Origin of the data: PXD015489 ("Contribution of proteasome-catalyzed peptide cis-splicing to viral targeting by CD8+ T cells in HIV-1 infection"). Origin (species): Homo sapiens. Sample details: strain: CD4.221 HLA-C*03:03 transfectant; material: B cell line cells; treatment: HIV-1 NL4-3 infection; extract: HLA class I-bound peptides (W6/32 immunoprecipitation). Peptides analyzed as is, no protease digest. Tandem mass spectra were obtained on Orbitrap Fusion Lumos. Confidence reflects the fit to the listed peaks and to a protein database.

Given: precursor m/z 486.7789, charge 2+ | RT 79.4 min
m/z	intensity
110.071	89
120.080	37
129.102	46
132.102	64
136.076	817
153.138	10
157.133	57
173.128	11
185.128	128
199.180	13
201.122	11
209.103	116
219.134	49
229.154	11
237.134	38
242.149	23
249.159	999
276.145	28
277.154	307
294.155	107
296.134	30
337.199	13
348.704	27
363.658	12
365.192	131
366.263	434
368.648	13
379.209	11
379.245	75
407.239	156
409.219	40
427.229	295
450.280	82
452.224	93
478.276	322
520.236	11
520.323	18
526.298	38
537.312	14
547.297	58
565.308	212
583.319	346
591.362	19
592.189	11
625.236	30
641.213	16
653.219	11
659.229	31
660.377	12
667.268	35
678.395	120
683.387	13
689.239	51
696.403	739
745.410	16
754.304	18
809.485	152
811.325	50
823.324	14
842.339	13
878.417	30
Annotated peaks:
y1+ +L: 132.102
y2+ +S: 219.134
y4+ +HA: 427.229
y5+ +V: 526.298
y6+ +G: 583.319
y7+ +I: 696.403
y7++: 348.704
y8+ +L: 809.485
b2+ +YL: 277.154
b6+: 683.387
y2-H2O+: 201.122
y4-H2O+: 409.219
y6-H2O+: 565.308
y7-H2O+: 678.395
a2+: 249.159
internal HA: 209.103
internal VH: 237.134
internal GVH: 294.155
internal HAS: 296.134
internal GVHA: 365.192
internal IGVH: 407.239
imm(H): 110.071
imm(Y): 136.076
Proposed sequence: YLIGVHASL [99%]
Modified residues: none | Monoisotopic mass: 971.5440 Da | Precursor error: -0.8 ppm | Explained intensity: 72% | Bond coverage: 8 of 8 | Source protein: DENN domain-containing protein 1C (DENND1C, Q8IV53) | Neutral mass: 971.543 Da | Residues the ladder does not order: none